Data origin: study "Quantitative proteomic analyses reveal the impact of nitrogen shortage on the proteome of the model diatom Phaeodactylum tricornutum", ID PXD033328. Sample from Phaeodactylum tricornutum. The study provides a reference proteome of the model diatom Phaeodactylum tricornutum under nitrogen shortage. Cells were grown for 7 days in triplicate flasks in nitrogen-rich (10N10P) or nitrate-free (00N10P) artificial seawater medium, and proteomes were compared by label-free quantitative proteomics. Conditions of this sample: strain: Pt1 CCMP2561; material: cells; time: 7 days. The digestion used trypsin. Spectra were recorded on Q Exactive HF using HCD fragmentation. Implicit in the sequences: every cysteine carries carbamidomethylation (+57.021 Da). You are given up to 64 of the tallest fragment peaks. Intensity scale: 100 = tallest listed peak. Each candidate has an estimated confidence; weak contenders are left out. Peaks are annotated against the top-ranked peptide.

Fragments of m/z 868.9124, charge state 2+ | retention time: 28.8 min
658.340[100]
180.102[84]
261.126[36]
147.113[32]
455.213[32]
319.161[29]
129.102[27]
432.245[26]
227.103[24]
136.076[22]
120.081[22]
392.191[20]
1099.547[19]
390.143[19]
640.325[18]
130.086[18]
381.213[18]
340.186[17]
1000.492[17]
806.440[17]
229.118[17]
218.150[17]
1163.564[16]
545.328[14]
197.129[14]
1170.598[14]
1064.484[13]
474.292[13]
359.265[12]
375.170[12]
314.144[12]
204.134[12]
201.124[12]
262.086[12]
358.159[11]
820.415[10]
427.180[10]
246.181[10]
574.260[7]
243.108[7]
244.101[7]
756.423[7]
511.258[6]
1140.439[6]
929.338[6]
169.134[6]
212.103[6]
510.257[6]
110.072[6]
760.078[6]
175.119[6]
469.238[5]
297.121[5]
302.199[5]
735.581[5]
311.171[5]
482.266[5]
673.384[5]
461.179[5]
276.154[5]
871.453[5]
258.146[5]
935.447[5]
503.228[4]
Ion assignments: 261.126 -> b2; 147.113 -> y1; 129.102 -> y1-H2O; 390.143 -> internal-M[Oxidation]NQ; 130.086 -> y1-NH3; 1000.492 -> y9-CH4SO; 1163.564 -> y10; 545.328 -> y5; 197.129 -> b2-CH4SO; 1170.598 -> y11-CH4SO; 1064.484 -> y9; 474.292 -> y4; 359.265 -> y3; 375.170 -> b3; 314.144 -> internal-NQA; 820.415 -> y7; 246.181 -> y2; 574.260 -> b5; 756.423 -> y7-CH4SO; 311.171 -> b3-CH4SO; 673.384 -> y6; 461.179 -> internal-M[Oxidation]NQA; 871.453 -> y8-CH4SO; 935.447 -> y8; 503.228 -> b4
Suggested sequence: IM[Oxidation]NQAVEDM[Oxidation]QADLVK (secure)
Calculated mass: 1735.8121 Da
Error: -1.1 ppm
Bond coverage: 13 of 14
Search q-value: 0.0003
Protein match: Uncharacterized protein (PHATRDRAFT_19661, B7FWP5)
Position in protein: 83-97
Protein's organism: Phaeodactylum tricornutum
Precursor neutral mass: 1735.810 Da
Residues whose order the peaks leave open: I1-M2
Probable second peptide in the scan: DDFNGGHADPNLTYAK, 2+, precursor 867.89. Ions: 218.150 -> y2; 381.213 -> y3; 806.440 -> y7; 929.338 -> b9; 1140.439 -> b11